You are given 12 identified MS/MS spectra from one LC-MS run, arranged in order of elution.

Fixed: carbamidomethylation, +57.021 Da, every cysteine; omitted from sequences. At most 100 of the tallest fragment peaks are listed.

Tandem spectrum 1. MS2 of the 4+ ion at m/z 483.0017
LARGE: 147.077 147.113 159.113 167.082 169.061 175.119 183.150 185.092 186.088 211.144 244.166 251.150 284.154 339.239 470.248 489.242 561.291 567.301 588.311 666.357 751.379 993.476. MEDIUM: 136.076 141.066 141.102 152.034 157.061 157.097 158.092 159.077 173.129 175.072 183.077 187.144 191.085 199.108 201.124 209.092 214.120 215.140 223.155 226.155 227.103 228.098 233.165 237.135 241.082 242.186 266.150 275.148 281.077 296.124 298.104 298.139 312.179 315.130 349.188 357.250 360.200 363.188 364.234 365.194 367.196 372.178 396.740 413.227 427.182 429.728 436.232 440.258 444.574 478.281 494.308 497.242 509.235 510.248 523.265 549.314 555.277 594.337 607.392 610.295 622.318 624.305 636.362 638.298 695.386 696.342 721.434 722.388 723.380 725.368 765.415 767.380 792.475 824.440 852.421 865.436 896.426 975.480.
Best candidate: GQEPSVPLKPEAEPGTHR (prob. 0.99)
Source protein: Apolipoprotein B receptor (Apobr, Q8VBT6)
Residues whose order the peaks leave open: G1-Q2, P4-V6, P7-L8
What each peak is: 158.092 -> a2, 169.061 -> b2-17, 175.119 -> y1, 186.088 -> b2, 275.148 -> y5-18^2, 284.154 -> y5^2, 298.104 -> b3-17, 298.139 -> int(PEA), 312.179 -> y2, 315.130 -> b3, 339.239 -> int(PLK), 413.227 -> y3, 427.182 -> int(PEAE), 444.574 -> y12^3, 470.248 -> y4, 497.242 -> y9^2, 561.291 -> y10^2, 567.301 -> y5, 666.357 -> y12^2, 696.342 -> y6, 767.380 -> y7, 896.426 -> y8, 993.476 -> y9

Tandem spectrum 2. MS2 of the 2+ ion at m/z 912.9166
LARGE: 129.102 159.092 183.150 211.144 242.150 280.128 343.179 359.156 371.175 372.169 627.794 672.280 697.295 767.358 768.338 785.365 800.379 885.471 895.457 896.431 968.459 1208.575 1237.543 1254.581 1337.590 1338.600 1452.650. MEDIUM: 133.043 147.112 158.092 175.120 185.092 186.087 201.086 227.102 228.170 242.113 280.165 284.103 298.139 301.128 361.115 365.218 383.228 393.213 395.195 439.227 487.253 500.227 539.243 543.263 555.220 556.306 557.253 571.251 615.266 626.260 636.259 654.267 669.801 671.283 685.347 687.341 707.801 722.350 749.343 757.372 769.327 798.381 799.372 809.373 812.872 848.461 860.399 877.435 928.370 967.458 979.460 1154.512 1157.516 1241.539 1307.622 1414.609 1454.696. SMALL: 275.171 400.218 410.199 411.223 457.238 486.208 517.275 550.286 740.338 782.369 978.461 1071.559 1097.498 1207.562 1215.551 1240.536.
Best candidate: EAPLCPPAECAAAKPEN (prob. 0.99)
Residues whose order the peaks leave open: E1-A2, P7-E9, C10-A13, E16-N17
What each peak is: 133.043 -> immonium C(cam), 201.086 -> b2, 280.128 -> b3-18, 298.139 -> b3, 359.156 -> y3, 361.115 -> int(AEC), 371.175 -> int(PLC), 383.228 -> a4, 393.213 -> b4-18, 395.195 -> int(PPAE), 411.223 -> b4, 486.208 -> y9-18^2, 487.253 -> y4, 543.263 -> a5, 555.220 -> int(PPAEC), 571.251 -> b5, 626.260 -> int(PPAECA), 627.794 -> y12^2, 707.801 -> y13^2, 782.369 -> b15^2, 812.872 -> y15^2, 860.399 -> y8, 1157.516 -> y11, 1237.543 -> y12-17, 1254.581 -> y12, 1338.600 -> b13, 1414.609 -> y13
Further peaks fit a co-eluting peptide: NAWNPSGEGTSPGETYR (2+, m/z 911.91): 175.120 -> y1, 186.087 -> b2, 372.169 -> b3, 439.227 -> y3, 722.350 -> y6, 809.373 -> y7, 1240.536 -> y12, 1337.590 -> y13

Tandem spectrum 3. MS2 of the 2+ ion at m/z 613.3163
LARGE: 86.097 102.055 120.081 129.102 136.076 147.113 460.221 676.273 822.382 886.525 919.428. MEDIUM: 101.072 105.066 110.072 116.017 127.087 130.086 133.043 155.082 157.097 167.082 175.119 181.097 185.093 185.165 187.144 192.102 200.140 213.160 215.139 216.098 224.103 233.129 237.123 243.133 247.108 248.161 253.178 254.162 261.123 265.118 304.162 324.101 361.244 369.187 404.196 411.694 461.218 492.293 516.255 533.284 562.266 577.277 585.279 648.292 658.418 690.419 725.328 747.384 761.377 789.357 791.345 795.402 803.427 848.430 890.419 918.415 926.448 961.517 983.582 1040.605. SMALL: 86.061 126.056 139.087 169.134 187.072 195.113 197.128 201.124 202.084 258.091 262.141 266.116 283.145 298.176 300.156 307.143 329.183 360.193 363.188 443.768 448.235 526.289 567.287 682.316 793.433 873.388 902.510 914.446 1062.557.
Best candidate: YTLTAVELCR (prob. 0.99)
Source protein: Kinetochore-associated protein 1 (Kntc1, Q8C3Y4)
Residues whose order the peaks leave open: A5-V6, L8-C9
What each peak is: 86.097 -> immonium L/I, 102.055 -> immonium E, 133.043 -> immonium C(cam), 136.076 -> immonium Y, 175.119 -> y1, 237.123 -> a2, 247.108 -> b2-18, 265.118 -> b2, 300.156 -> int(AVE), 360.193 -> b3-18, 448.235 -> y3, 577.277 -> y4, 747.384 -> y6, 848.430 -> y7, 961.517 -> y8, 1062.557 -> y9

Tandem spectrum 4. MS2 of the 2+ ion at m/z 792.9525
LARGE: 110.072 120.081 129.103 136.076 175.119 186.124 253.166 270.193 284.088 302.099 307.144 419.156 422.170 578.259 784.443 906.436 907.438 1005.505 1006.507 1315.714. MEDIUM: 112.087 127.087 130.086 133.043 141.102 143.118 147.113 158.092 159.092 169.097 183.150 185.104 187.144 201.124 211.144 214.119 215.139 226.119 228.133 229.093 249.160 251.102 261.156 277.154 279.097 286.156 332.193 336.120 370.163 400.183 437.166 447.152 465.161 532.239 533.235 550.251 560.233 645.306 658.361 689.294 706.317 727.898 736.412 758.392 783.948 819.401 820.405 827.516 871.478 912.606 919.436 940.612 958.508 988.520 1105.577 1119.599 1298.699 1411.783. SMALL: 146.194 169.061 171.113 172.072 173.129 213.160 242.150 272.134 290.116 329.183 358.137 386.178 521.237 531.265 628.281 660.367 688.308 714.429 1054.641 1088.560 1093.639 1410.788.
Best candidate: LRPLFSLLNQNNR (prob. 0.99)
Source protein: 26S proteasome non-ATPase regulatory subunit 5 (Psmd5, Q8BJY1)
Residues whose order the peaks leave open: P3-L4, Q10-N12
What each peak is: 112.087 -> immonium R-17, 120.081 -> immonium F, 158.092 -> y1-17, 175.119 -> y1, 253.166 -> b2-17, 270.193 -> b2, 272.134 -> y2-17, 386.178 -> y3-17, 531.265 -> y4, 628.281 -> y5-17, 645.306 -> y5, 658.361 -> y11^2, 714.429 -> b6, 727.898 -> y12-17^2, 736.412 -> y12^2, 758.392 -> y6, 783.948 -> p-18^2, 784.443 -> p-17^2, 827.516 -> b7, 871.478 -> y7, 958.508 -> y8, 1054.641 -> b9, 1088.560 -> y9-17, 1105.577 -> y9, 1298.699 -> y11-17, 1315.714 -> y11, 1410.788 -> b12, 1411.783 -> b12 iso1
Further peaks fit a co-eluting peptide: EGDYIVSIQGVDCK (2+, m/z 791.87): 147.113 -> y1, 302.099 -> b3, 307.144 -> y2, 422.170 -> y3, 465.161 -> b4, 521.237 -> y4, 578.259 -> y5, 706.317 -> y6, 819.401 -> y7, 906.436 -> y8, 1005.505 -> y9

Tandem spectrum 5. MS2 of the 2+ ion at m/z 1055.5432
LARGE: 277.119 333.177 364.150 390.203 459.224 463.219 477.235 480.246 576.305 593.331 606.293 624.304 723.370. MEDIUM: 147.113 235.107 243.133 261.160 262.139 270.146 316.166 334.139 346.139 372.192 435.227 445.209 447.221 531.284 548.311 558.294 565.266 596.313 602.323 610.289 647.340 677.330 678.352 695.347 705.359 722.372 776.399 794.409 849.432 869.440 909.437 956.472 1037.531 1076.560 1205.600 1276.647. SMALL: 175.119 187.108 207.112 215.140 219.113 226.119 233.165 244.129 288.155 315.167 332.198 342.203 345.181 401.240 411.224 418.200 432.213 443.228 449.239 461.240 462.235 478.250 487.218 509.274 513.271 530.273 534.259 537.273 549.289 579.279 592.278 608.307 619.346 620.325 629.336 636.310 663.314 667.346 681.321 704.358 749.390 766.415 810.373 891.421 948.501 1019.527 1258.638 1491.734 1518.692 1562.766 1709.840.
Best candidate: SSLIFASQAEGAVGTAAATTEK (prob. 0.90)
Source protein: Protein FAM83H (Fam83h, Q148V8)
Residues whose order the peaks leave open: S1-L3, S7-Q8, G11-A12, G14-A16, T19-E21
What each peak is: 147.113 -> y1, 270.146 -> b3-18, 288.155 -> b3, 401.240 -> b4, 478.250 -> y4, 530.273 -> y12-17^2, 548.311 -> b5, 549.289 -> y5, 619.346 -> b6, 620.325 -> y6, 849.432 -> y9, 948.501 -> y10, 1076.560 -> y12, 1205.600 -> y13, 1258.638 -> y14-18, 1276.647 -> y14, 1491.734 -> y16, 1562.766 -> y17, 1709.840 -> y18

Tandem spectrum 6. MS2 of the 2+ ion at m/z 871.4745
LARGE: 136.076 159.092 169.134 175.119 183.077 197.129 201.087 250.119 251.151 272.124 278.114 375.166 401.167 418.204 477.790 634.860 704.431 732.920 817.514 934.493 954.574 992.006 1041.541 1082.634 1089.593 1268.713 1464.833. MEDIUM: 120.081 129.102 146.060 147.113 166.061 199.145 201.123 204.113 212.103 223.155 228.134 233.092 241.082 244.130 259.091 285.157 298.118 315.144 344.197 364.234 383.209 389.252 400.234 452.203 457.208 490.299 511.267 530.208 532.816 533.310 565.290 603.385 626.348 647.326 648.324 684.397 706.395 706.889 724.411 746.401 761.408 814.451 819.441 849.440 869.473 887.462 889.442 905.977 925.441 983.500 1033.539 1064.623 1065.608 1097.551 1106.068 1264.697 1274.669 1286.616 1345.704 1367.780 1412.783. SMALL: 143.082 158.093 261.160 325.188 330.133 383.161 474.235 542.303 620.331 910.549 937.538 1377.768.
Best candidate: NYPVWQHITLTTLR (prob. 0.99)
Source protein: Leucine--tRNA ligase, cytoplasmic (Lars1, Q8BMJ2)
Residues whose order the peaks leave open: T12-L13
What each peak is: 136.076 -> immonium Y, 158.093 -> y1-17, 159.092 -> immonium W, 169.134 -> int(PV-28), 175.119 -> y1, 197.129 -> int(PV), 223.155 -> int(HI-28), 250.119 -> a2, 251.151 -> int(HI), 278.114 -> b2, 315.144 -> int(WQ), 375.166 -> b3, 383.209 -> int(PVW), 389.252 -> y3, 452.203 -> int(WQH), 457.208 -> b4-17, 474.235 -> b4, 477.790 -> y8^2, 490.299 -> y4, 511.267 -> int(PVWQ), 532.816 -> y9-18^2, 533.310 -> y9-17^2, 565.290 -> int(WQHI), 603.385 -> y5, 626.348 -> y10-17^2, 634.860 -> y10^2, 648.324 -> int(PVWQH), 684.397 -> y11^2, 704.431 -> y6, 724.411 -> y12-17^2, 732.920 -> y12^2, 761.408 -> int(PVWQHI), 814.451 -> y13^2, 817.514 -> y7, 925.441 -> b7, 954.574 -> y8, 1064.623 -> y9-18, 1065.608 -> y9-17, 1082.634 -> y9, 1268.713 -> y10, 1367.780 -> y11, 1464.833 -> y12
Further peaks fit a co-eluting peptide: VQGIAGQPFVVLNSGEK (2+, m/z 871.98): 147.113 -> y1, 228.134 -> b2, 285.157 -> b3, 746.401 -> y7, 1089.593 -> y10, 1274.669 -> y12, 1345.704 -> y13

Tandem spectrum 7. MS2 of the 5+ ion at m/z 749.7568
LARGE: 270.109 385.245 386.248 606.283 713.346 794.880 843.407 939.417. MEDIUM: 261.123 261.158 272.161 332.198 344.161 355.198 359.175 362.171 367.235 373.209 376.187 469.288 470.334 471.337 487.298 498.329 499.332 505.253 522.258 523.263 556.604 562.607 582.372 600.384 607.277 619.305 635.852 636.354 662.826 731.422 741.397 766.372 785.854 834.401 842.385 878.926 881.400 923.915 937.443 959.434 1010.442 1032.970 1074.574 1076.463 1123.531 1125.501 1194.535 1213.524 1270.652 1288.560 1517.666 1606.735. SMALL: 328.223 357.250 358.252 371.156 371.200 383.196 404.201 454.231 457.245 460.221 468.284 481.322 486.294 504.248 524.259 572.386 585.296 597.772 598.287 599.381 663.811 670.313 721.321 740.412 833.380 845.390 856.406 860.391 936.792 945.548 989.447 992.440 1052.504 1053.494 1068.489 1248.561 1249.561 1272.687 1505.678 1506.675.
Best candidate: NMITQYWPDREATPGDIAPYTIPEEDRHCIR (prob. 0.90)
Source protein: Importin-7 (Ipo7, Q9EPL8)
Residues whose order the peaks leave open: N1-I3, Q5-W7, P8-A12, P14-I17, P23-D26, H28-R31
What each peak is: 270.109 -> int(PGD), 344.161 -> int(PYT-18), 359.175 -> b3, 362.171 -> int(PYT), 371.156 -> int(TPGD), 371.200 -> y5^2, 383.196 -> int(PGDI), 454.231 -> int(PGDIA), 460.221 -> b4, 562.607 -> y13^3, 585.296 -> y4, 597.772 -> y9-17^2, 606.283 -> y9^2, 662.826 -> y10^2, 670.313 -> int(PDREAT), 713.346 -> y11^2, 741.397 -> y5, 794.880 -> y12^2, 834.401 -> y13-18^2, 843.407 -> y13^2, 878.926 -> y14^2, 936.792 -> y24^3, 1194.535 -> y9-17, 1505.678 -> b12, 1506.675 -> b12 iso1, 1606.735 -> b13

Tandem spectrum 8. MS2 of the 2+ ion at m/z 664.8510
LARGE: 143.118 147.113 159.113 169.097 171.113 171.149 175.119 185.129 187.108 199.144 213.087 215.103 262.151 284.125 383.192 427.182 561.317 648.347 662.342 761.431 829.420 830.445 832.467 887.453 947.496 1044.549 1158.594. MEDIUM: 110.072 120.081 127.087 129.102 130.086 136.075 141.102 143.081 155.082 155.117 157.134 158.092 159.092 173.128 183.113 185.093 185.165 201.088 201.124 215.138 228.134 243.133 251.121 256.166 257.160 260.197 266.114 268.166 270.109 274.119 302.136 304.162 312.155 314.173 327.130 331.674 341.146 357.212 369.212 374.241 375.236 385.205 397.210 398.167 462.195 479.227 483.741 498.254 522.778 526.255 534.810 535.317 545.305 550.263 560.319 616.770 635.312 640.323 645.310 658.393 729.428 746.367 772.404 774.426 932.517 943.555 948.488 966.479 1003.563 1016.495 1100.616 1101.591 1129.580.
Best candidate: GLGGPDAISWISR (prob. 0.99)
Source protein: Deoxyhypusine hydroxylase (Dohh, Q99LN9)
Residues whose order the peaks leave open: G1-L2
What each peak is: 143.118 -> a2, 158.092 -> y1-17, 159.092 -> immonium W, 171.113 -> b2, 175.119 -> y1, 228.134 -> b3, 262.151 -> y2, 270.109 -> int(GPD), 284.125 -> int(PDA), 327.130 -> int(GGPD), 341.146 -> int(GPDA), 375.236 -> y3, 397.210 -> int(PDAI), 479.227 -> b6-18, 522.778 -> y9^2, 550.263 -> b7-18, 561.317 -> y4, 648.347 -> y5, 761.431 -> y6, 832.467 -> y7, 947.496 -> y8, 1044.549 -> y9, 1158.594 -> y11
Further peaks fit a co-eluting peptide: VDVSVPDVDVHGPDWNLK (3+, m/z 664.33): 147.113 -> y1, 215.103 -> b2, 260.197 -> y2, 314.173 -> b3, 374.241 -> y3, 560.319 -> y4, 772.404 -> y6, 829.420 -> y7, 966.479 -> y8

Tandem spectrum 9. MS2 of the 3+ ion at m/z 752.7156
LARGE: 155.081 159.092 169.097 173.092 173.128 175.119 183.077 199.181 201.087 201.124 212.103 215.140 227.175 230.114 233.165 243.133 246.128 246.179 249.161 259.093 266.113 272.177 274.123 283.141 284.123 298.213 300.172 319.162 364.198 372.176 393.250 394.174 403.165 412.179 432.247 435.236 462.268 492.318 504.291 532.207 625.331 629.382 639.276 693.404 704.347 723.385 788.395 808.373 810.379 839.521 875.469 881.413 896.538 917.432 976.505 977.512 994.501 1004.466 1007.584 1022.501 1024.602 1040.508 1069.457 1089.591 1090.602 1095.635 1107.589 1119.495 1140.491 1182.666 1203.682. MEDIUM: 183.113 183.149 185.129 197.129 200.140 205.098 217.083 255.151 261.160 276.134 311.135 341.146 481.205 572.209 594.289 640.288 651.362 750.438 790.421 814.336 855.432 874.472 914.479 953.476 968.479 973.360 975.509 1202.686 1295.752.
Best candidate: EATQCIEELSAQGPLHVFVK (prob. 0.99)
Source protein: Eukaryotic translation initiation factor 4 gamma 3 (Eif4g3, Q80XI3)
Residues whose order the peaks leave open: E1-A2, T3-E8, P14-L15, V19-K20
What each peak is: 173.092 -> a2, 183.077 -> b2-18, 197.129 -> y3^2, 201.087 -> b2, 246.179 -> y2, 283.141 -> int(QGP), 284.123 -> b3-18, 372.176 -> int(IEE), 393.250 -> y3, 403.165 -> int(CIE), 412.179 -> b4-18, 492.318 -> y4, 504.291 -> y9-17^2, 532.207 -> int(CIEE), 572.209 -> b5-18, 629.382 -> y5, 814.336 -> b7-18, 839.521 -> y7, 896.538 -> y8, 1007.584 -> y9-17, 1024.602 -> y9, 1095.635 -> y10, 1182.666 -> y11, 1295.752 -> y12

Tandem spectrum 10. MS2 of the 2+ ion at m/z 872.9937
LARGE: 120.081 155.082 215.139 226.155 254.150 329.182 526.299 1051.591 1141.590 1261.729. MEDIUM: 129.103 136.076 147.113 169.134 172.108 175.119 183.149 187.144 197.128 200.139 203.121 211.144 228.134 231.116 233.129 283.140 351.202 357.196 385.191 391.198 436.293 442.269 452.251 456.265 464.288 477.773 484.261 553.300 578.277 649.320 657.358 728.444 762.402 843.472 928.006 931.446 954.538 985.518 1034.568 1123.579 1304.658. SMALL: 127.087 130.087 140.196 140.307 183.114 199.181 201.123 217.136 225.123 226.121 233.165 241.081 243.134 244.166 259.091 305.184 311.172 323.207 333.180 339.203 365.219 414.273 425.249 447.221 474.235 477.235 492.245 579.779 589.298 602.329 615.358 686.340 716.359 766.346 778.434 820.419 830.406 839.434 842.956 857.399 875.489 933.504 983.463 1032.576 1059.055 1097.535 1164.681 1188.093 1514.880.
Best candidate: MVPGVPLPPEIQLAQR (prob. 0.99)
Source protein: Ribosomal RNA processing protein 1 homolog A (Rrp1, P56183)
Residues whose order the peaks leave open: M1-V2, P3-G4, P9-E10, Q12-Q15
What each peak is: 175.119 -> y1, 203.121 -> a2, 231.116 -> b2, 254.150 -> int(VPG), 351.202 -> int(PGVP), 357.196 -> a4, 385.191 -> b4, 456.265 -> a5, 464.288 -> int(PGVPL), 477.773 -> y8^2, 484.261 -> b5, 526.299 -> y9^2, 615.358 -> y5, 728.444 -> y6, 954.538 -> y8, 1034.568 -> y9-17, 1051.591 -> y9, 1164.681 -> y10, 1261.729 -> y11, 1514.880 -> y14
Further peaks fit a co-eluting peptide: TINLYPLTNYTFGTK (2+, m/z 873.46): 147.113 -> y1, 215.139 -> b2, 305.184 -> y3, 329.182 -> b3, 442.269 -> b4, 452.251 -> y4, 553.300 -> y5, 716.359 -> y6, 830.406 -> y7, 1141.590 -> y10, 1304.658 -> y11

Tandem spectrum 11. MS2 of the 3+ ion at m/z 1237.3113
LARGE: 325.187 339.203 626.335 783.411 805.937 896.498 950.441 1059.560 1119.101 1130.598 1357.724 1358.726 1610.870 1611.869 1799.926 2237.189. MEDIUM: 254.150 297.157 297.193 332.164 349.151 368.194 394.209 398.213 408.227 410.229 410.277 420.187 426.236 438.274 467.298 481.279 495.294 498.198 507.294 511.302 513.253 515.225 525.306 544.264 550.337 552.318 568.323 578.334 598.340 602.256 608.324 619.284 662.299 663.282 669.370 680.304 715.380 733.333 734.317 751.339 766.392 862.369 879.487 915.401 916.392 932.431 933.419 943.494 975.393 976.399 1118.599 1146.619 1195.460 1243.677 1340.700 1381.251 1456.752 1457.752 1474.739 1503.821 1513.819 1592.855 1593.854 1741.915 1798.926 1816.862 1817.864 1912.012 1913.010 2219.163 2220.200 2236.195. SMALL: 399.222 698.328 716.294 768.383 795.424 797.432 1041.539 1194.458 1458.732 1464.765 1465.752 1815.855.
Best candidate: SMLSNFAQAPQLSVPGGLLGMPGVNIAYLNTGIGGHK (prob. 0.99)
Source protein: Transcriptional repressor p66-beta (Gatad2b, Q8VHR5)
Residues whose order the peaks leave open: S1-L3, S4-F6, Q8-A9, P10-V14, P15-L18, G23-V24, G34-K37
What each peak is: 254.150 -> int(VPG), 297.157 -> int(QAP), 325.187 -> int(PGGL), 332.164 -> b3, 339.203 -> int(PQL), 349.151 -> int(SNF), 368.194 -> int(AQAP), 398.213 -> y4, 420.187 -> int(SNFA), 426.236 -> int(PQLS), 438.274 -> int(PGGLL), 481.279 -> int(PGVNI), 495.294 -> int(PGGLLG), 511.302 -> y5, 515.225 -> b5-18, 525.306 -> int(PQLSV), 552.318 -> int(PGVNIA), 568.323 -> y6, 662.299 -> b6-18, 663.282 -> b6-17, 669.370 -> y7, 680.304 -> b6, 733.333 -> b7-18, 734.317 -> b7-17, 751.339 -> b7, 766.392 -> y8-17, 783.411 -> y8, 797.432 -> y16-17^2, 805.937 -> y16^2, 862.369 -> b8-17, 896.498 -> y9, 932.431 -> b9-18, 933.419 -> b9-17, 950.441 -> b9, 1041.539 -> y10-18, 1059.560 -> y10, 1118.599 -> y23^2, 1119.101 -> y23^2 iso1, 1130.598 -> y11, 1243.677 -> y12, 1340.700 -> y13-17, 1357.724 -> y13, 1358.726 -> y13 iso1, 1474.739 -> b14, 1513.819 -> y15, 1592.855 -> y16-18, 1593.854 -> y16-17, 1610.870 -> y16, 1611.869 -> y16 iso1, 1741.915 -> y17, 1798.926 -> b18, 1799.926 -> b18 iso1, 1912.012 -> b19, 1913.010 -> b19 iso1, 2219.163 -> y23-17, 2236.195 -> y23, 2237.189 -> y23 iso1

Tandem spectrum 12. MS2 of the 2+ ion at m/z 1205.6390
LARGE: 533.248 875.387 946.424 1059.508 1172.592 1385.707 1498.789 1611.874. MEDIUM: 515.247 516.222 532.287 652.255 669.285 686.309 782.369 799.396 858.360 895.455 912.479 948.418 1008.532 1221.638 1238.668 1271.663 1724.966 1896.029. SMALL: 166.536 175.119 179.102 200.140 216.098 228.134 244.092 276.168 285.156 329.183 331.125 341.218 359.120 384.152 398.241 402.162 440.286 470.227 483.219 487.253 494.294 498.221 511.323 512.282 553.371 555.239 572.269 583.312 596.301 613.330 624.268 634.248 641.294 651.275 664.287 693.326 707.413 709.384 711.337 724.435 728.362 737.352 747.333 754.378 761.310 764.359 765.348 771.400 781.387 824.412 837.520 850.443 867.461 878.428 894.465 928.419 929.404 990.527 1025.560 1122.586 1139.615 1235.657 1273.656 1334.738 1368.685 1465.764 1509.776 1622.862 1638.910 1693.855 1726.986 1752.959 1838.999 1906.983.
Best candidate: ADTNLGNILLNVLIAPNMPCTR (prob. 0.99)
Source protein: Nuclear pore complex protein Nup50 (Nup50, Q9JIH2)
Residues whose order the peaks leave open: A1-N4, P16-N17, P19-C20
What each peak is: 175.119 -> y1, 200.140 -> int(NL-28), 216.098 -> int(TN), 228.134 -> int(NL), 276.168 -> y2, 285.156 -> int(NLG), 329.183 -> int(TNL), 331.125 -> int(DTN), 341.218 -> int(NIL), 384.152 -> b4-18, 398.241 -> int(LGNI), 402.162 -> b4, 440.286 -> int(LLNV), 487.253 -> a5, 498.221 -> b5-17, 515.247 -> b5, 516.222 -> y4-17, 533.248 -> y4, 555.239 -> b6-17, 572.269 -> b6, 664.287 -> y5, 669.285 -> b7-17, 686.309 -> b7, 761.310 -> y6-17, 771.400 -> a8, 781.387 -> b8-18, 782.369 -> b8-17, 799.396 -> b8, 858.360 -> y7-17, 875.387 -> y7, 894.465 -> b9-18, 895.455 -> b9-17, 912.479 -> b9, 928.419 -> y8-18, 929.404 -> y8-17, 946.424 -> y8, 1008.532 -> b10-17, 1025.560 -> b10, 1059.508 -> y9, 1122.586 -> b11-17, 1139.615 -> b11, 1172.592 -> y10, 1221.638 -> b12-17, 1238.668 -> b12, 1271.663 -> y11, 1334.738 -> b13-17, 1368.685 -> y12-17, 1385.707 -> y12, 1498.789 -> y13, 1611.874 -> y14, 1724.966 -> y15, 1838.999 -> y16, 1896.029 -> y17

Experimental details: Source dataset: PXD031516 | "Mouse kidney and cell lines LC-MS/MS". Sample origin: Mus musculus. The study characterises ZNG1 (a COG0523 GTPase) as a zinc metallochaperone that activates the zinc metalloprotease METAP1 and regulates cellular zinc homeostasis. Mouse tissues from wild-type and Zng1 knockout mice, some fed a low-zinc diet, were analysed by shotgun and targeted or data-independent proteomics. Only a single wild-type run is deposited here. Sample details: genotype: wild type. Proteins were cut into peptides with trypsin. Precursor fragmentation: HCD.